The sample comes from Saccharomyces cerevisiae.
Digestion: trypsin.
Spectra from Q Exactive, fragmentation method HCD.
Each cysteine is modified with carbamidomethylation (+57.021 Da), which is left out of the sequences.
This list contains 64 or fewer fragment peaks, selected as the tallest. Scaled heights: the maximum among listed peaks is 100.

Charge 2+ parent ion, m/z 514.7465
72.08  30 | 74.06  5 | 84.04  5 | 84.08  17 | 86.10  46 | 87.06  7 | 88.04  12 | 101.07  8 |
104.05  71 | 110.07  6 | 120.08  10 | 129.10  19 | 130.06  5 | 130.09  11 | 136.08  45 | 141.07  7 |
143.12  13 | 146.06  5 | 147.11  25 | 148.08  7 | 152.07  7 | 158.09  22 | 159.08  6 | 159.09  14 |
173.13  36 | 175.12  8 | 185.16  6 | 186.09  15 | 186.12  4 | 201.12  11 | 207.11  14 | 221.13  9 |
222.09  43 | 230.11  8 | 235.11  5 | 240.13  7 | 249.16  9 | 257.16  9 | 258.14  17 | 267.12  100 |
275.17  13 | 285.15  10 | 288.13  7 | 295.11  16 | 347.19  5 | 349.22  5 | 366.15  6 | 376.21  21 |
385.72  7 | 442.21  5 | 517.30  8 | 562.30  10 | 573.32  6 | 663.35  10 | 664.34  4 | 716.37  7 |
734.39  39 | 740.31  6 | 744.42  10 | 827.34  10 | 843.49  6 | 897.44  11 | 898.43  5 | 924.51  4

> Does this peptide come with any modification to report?
None.

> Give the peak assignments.
74.06 = immonium T | 84.04 = immonium Q-NH3 | 84.08 = immonium K-NH3 | 101.07 = immonium Q | 104.05 = immonium M | 129.10 = y1-H2O | 130.09 = y1-NH3 | 136.08 = immonium Y | 147.11 = y1 | 159.09 = immonium W | 207.11 = int YA-CO | 230.11 = int TQ | 235.11 = int YA | 257.16 = y2-H2O | 258.14 = y2-NH3 | 267.12 = a2 | 275.17 = y2 | 295.11 = b2 | 366.15 = b3 | 376.21 = y3 | 562.30 = y4 | 663.35 = y5 | 716.37 = y6-H2O | 734.39 = y6 | 897.44 = y7

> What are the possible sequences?
MYATWTQK [very high, 99%]